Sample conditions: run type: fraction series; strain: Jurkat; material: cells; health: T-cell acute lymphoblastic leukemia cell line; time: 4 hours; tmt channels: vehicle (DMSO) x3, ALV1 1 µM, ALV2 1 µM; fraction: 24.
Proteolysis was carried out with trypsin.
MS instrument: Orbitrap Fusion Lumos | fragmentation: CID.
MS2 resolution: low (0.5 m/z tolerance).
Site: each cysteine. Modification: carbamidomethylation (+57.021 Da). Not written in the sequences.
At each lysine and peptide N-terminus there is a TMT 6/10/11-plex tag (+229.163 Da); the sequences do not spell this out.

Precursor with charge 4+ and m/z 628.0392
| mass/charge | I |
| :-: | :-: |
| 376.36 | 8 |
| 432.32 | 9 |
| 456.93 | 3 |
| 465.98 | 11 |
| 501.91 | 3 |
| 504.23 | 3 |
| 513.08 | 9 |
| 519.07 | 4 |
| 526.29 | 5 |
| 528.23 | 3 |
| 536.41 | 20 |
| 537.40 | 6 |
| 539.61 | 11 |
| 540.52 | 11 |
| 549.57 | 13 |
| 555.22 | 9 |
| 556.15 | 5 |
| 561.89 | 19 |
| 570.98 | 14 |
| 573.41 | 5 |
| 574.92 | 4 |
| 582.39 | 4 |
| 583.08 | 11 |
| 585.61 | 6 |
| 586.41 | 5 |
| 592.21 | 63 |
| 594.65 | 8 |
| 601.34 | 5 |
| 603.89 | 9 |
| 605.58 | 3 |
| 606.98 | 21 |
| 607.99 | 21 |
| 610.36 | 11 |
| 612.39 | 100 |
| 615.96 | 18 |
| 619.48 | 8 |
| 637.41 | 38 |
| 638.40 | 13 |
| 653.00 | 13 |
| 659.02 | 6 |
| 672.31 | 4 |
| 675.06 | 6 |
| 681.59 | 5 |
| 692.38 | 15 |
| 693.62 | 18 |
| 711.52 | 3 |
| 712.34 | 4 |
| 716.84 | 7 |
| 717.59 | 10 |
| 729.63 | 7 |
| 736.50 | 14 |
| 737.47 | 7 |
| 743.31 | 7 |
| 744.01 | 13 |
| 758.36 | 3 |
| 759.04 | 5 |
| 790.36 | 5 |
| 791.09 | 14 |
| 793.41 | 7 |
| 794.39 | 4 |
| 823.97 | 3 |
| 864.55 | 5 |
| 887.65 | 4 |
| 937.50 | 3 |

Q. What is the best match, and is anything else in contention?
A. {"SDMETHM[Oxidation]AAEHCQVTCK": "firm, 99%"}

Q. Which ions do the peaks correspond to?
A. {"y(1)": 376.36, "b(2)": 432.32, "b(6)++": 465.98, "y(2)": 536.41, "y(2) M+1": 537.40, "b(12)+++": 549.57, "b(8)++": 574.92, "b(13)+++": 592.21, "y(13)+++": 606.98, "b(9)++": 610.36, "y(3)": 637.41, "y(3) M+1": 638.40, "y(9)++": 681.59, "b(4)": 692.38, "y(15)+++": 693.62, "y(4)": 736.50, "y(4) M+1": 737.47, "b(5)": 793.41, "b(5) M+1": 794.39, "y(5)": 864.55}

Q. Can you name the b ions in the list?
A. b2, b4, b5, b6, b8, b9, b12 and b13.